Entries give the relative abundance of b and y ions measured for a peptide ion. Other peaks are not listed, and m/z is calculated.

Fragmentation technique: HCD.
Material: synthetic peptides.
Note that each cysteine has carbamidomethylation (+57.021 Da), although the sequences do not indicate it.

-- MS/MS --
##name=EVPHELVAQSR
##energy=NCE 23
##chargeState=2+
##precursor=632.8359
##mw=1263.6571
175.119[0.01] = y1
229.118[0.04] = b2
390.210[0.01] = y3
461.247[0.03] = y4
470.254[0.03] = y8^2
518.780[1.00] = y9^2
560.315[0.03] = y5
568.315[0.03] = y10^2
592.273[0.03] = b5
673.399[0.06] = y6
802.442[0.08] = y7
939.501[0.03] = y8
1036.553[0.07] = y9

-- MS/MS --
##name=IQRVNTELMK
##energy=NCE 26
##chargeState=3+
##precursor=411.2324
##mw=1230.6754
147.113[0.24] = y1
242.150[0.02] = b2
278.153[0.07] = y2
306.185[0.02] = b5^2
391.237[0.08] = y3
398.251[0.02] = b3
421.230[0.03] = b7^2
495.774[0.23] = y8^2
497.319[0.03] = b4
520.280[0.03] = y4
543.292[0.02] = b9^2
559.803[1.00] = y9^2
611.362[0.02] = b5
621.328[0.05] = y5
735.371[0.02] = y6
841.453[0.12] = b7
954.537[0.02] = b8

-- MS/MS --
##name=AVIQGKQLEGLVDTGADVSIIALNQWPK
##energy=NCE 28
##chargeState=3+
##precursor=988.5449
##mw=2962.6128
147.113[0.34] = y1
171.113[0.44] = b2
244.166[0.80] = y2
284.197[0.20] = b3
412.255[0.10] = b4
430.245[0.46] = y3
484.282[0.12] = b9^2
512.793[0.16] = b10^2
558.303[0.20] = y4
569.335[0.32] = b11^2
672.346[0.65] = y5
725.430[0.10] = b7
755.417[0.15] = b15^2
785.430[0.60] = y6
790.936[0.19] = b16^2
838.515[0.29] = b8
848.449[0.18] = b17^2
856.468[1.00] = y7
941.499[0.14] = b19^2
969.552[0.96] = y8
1024.579[0.36] = b10
1082.636[0.35] = y9
1137.663[0.35] = b11
1169.668[0.83] = y10
1236.731[0.41] = b12
1268.736[0.24] = y11
1351.758[0.16] = b13
1383.763[0.26] = y12
1511.822[0.28] = y14

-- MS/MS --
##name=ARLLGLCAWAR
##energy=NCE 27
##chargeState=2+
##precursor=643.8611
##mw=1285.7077
175.119[1.00] = y1
228.146[0.29] = b2
246.156[0.15] = y2
521.287[0.13] = b9^2
624.419[0.19] = b6
663.303[0.25] = y5
776.387[0.14] = y6
784.450[0.17] = b7
833.409[0.79] = y7
855.487[0.34] = b8
946.493[0.43] = y8
1041.566[0.38] = b9
1059.577[0.84] = y9
1112.603[0.57] = b10

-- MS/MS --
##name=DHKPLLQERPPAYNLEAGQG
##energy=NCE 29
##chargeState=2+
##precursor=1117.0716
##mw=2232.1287
204.098[0.03] = y2
253.093[1.00] = b2
261.119[0.02] = y3
332.156[0.02] = y4
381.188[0.49] = b3
461.199[0.02] = y5
478.241[0.01] = b4
574.283[0.01] = y6
591.325[0.04] = b5
688.326[0.01] = y7
704.409[0.09] = b6
773.412[0.01] = b13^2
830.434[0.04] = b14^2
832.468[0.05] = b7
886.976[0.07] = b15^2
926.981[0.06] = y17^2
951.497[0.18] = b16^2
961.510[0.04] = b8
987.016[0.13] = b17^2
991.029[0.32] = y18^2
1015.526[0.07] = b18^2
1059.558[0.42] = y19^2
1079.556[0.14] = b19^2
1116.532[0.44] = y11
1272.633[0.05] = y12
1401.676[0.03] = y13
1529.734[0.02] = y14

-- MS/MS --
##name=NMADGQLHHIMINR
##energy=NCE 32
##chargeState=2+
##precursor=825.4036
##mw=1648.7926
175.119[0.18] = y1
246.091[0.30] = b2
289.162[0.16] = y2
317.128[0.13] = b3
402.246[0.13] = y3
432.155[0.06] = b4
460.748[0.18] = y7^2
489.176[0.04] = b5
517.290[0.06] = y8^2
533.286[0.47] = y4
559.264[0.01] = b10^2
581.319[0.02] = y9^2
609.830[0.58] = y10^2
617.235[0.09] = b6
624.784[0.02] = b11^2
646.370[0.47] = y5
667.343[0.14] = y11^2
702.862[0.28] = y12^2
730.319[0.07] = b7
768.382[0.12] = y13^2
783.429[1.00] = y6
867.378[0.17] = b8
920.488[0.76] = y7
1004.437[0.17] = b9
1033.572[0.33] = y8
1117.521[0.12] = b10
1161.631[0.05] = y9
1218.652[0.22] = y10
1248.561[0.08] = b11
1333.679[0.29] = y11
1361.645[0.03] = b12
1404.716[0.24] = y12
1475.688[0.04] = b13